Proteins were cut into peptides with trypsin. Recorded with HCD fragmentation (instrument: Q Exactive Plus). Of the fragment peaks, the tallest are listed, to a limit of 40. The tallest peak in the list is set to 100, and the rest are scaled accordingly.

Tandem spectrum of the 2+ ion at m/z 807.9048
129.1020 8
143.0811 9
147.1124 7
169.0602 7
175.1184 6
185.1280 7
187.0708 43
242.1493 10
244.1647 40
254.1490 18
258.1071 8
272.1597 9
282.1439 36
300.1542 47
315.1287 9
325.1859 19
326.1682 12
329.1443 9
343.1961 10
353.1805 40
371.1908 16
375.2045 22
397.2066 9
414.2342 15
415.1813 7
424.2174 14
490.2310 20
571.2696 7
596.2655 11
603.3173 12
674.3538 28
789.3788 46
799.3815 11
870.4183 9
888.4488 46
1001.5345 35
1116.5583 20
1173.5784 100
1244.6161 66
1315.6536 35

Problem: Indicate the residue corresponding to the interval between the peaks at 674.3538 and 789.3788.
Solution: The step is 115.0250; aspartate (D) has residue mass 115.0269 and matches it.

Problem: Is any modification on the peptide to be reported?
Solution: Negative.

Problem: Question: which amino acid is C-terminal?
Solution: The residue is lysine (K).

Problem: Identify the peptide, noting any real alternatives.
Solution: EGLAAGDLVDALDMPK
Estimated confidence: 99%
Alternative assignments: none

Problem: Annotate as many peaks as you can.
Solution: 129.1020 y1-H2O; 143.0811 int AA; 147.1124 y1; 169.0602 b2-H2O; 185.1280 int LA; 187.0708 b2; 242.1493 int GLA; 244.1647 y2; 272.1597 a3; 282.1439 b3-H2O; 300.1542 b3; 315.1287 int AAGD; 343.1961 a4; 353.1805 b4-H2O; 371.1908 b4; 375.2045 y3; 415.1813 int DALD; 424.2174 b5-H2O; 490.2310 y4; 596.2655 b7-H2O; 603.3173 y5; 674.3538 y6; 789.3788 y7; 888.4488 y8; 1001.5345 y9; 1116.5583 y10; 1173.5784 y11; 1244.6161 y12; 1315.6536 y13